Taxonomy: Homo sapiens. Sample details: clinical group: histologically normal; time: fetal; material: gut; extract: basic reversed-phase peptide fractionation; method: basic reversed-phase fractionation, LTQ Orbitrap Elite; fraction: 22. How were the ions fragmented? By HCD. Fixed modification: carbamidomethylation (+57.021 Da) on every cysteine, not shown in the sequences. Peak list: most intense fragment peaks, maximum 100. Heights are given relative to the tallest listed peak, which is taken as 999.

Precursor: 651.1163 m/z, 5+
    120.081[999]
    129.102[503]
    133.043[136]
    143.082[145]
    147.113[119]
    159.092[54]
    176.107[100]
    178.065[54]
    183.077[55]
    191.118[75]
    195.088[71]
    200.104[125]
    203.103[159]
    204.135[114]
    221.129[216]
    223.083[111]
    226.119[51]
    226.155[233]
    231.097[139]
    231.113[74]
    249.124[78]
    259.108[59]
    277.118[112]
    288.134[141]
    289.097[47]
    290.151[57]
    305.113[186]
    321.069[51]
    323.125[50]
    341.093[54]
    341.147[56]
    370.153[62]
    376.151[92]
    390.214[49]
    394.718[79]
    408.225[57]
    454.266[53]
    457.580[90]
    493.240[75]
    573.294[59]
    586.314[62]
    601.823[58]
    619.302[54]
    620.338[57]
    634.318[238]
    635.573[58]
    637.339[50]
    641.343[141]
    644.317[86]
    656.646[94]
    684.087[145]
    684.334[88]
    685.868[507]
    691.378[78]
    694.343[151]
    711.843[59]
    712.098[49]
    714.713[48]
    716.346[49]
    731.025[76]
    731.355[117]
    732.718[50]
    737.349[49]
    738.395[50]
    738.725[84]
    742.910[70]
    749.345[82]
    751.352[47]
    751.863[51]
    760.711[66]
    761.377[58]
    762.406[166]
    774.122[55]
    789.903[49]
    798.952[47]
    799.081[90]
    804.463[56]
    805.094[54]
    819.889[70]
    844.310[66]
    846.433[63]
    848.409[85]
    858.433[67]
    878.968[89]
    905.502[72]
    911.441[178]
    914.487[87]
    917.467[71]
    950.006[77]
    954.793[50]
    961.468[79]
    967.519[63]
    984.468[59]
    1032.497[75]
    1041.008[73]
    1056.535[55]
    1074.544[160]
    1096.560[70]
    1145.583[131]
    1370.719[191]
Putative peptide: AAFTECCQAADKAACLLPKLDELRDEGKA - confident
PTMs: only the fixed ones; Precursor mass error: +0.9 ppm; Explained intensity: 32%; Taxon: Homo sapiens; Observed mass: 3250.545 Da
Identified fragments:
immonium F 120.081
immonium C(cam) 133.043
b2+ 143.082
b3+ 290.151
y7++ 394.718
int(PKLD) 454.266
y12+++ 457.580
y10++ 573.294
y15+++ 586.314
y11++ 637.339
y12++ 685.868
y19+++ 714.713
y20+++ 738.395
y20+++ iso1 738.725
y14++ 798.952
y15++ 878.968
y24+++ 911.441
y16++ 914.487
y8+ 917.467
y17++ 950.006
y9+ 1032.497
y10+ 1145.583
y12+ 1370.719